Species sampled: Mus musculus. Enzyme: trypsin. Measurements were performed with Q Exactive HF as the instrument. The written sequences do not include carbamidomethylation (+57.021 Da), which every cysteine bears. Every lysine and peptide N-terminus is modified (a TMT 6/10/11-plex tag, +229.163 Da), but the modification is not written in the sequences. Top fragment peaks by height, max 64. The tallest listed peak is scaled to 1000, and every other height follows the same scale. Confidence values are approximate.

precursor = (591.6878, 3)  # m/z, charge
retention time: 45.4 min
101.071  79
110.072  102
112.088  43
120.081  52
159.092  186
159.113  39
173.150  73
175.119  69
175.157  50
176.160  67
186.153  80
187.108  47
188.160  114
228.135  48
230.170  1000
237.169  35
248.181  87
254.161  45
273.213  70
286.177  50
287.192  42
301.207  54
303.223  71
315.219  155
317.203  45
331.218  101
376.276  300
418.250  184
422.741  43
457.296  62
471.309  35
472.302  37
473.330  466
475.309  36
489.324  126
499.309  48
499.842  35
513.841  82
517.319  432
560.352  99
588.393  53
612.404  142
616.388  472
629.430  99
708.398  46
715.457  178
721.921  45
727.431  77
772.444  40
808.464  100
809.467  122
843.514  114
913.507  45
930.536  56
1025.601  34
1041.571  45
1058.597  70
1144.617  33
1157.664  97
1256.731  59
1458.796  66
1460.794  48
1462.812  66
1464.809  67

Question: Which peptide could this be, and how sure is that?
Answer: TSVVVQWDRPK (0.99)

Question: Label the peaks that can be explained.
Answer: 230.170 = tag ion | 616.388 = b4 | 473.330 = y2 | 517.319 = b3 | 376.276 = y1 | 159.092 = imm(W) | 418.250 = b2 | 715.457 = b5 | 315.219 = y3++ | 612.404 = y3-NH3 | 489.324 = a3 | 843.514 = b6 | 331.218 = b1 | 629.430 = y3 | 1157.664 = y7 | 101.071 = imm(Q) | 727.431 = y4-NH3 | 303.223 = a1 | 1058.597 = y6 | 1256.731 = y8 | 930.536 = y5 | 588.393 = a4 | 286.177 = int. SVV | 228.135 = int. VQ | 499.309 = b3-H2O | 187.108 = int. SV | 913.507 = y5-NH3 | 1041.571 = y6-NH3 | 721.921 = y10++ | 254.161 = int. RP | 112.088 = imm(R-NH3) | 159.113 = int. SV-CO | 237.169 = y2++ | 1144.617 = b8

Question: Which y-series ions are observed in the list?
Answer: y1, y2, y3, y5, y6, y7, y8 and y10.

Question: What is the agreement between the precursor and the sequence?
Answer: Expected m/z 591.6856; deviation +3.7 ppm.

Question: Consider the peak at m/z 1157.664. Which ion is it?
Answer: m/z 1157.664: y7, the last 7 residues (VQWDRPK), charge 1+.